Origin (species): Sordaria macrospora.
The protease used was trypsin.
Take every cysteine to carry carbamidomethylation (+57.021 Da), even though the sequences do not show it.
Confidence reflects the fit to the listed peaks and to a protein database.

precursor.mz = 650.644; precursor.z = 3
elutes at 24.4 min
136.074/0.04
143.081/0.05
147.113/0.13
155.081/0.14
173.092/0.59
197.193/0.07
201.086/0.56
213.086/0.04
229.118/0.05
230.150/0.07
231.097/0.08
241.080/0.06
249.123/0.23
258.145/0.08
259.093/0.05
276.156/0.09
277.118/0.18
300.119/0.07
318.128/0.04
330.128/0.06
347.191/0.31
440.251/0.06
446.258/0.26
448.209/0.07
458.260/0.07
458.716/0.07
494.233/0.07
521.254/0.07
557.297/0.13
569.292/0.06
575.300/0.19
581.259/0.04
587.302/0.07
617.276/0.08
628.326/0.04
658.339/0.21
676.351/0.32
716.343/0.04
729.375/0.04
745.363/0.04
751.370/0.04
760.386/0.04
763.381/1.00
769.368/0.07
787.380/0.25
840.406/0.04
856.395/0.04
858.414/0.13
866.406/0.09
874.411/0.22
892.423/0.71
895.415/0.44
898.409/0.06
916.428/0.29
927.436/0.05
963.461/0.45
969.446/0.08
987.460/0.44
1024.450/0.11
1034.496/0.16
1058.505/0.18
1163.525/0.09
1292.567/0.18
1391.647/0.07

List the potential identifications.
* AEETKVEEAAESTEVAEK: 99%

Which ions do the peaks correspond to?
143.08: internal AA
147.11: y1
173.09: a2
201.09: b2
213.09: internal ET-H2O
229.12: internal VE
230.15: internal TK
231.10: internal ET
241.08: internal EE-H2O
258.15: y2-H2O
259.09: internal EE
276.16: y2
300.12: internal EST-H2O
318.13: internal EST
330.13: b3
347.19: y3
446.26: y4
458.26: internal ETKV
458.72: b8++
494.23: b9++
575.30: y5
658.34: b6
676.35: y6
745.36: y7-H2O
751.37: y14-H2O++
763.38: y7
769.37: b7-H2O
787.38: b7
874.41: y8-H2O
892.42: y8
898.41: b8-H2O
916.43: b8
963.46: y9
969.45: b9-H2O
987.46: b9
1034.50: y10
1058.51: b10
1391.65: y13

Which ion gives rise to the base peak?
It is y7 at m/z 763.381: the last 7 residues (STEVAEK), charge 1+.

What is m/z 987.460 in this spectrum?
The ion b9 accounts for m/z 987.460: the first 9 residues (AEETKVEEA), charge 1+.

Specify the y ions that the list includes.
y1, y2, y3, y4, y5, y6, y7, y8, y9, y10 and y13.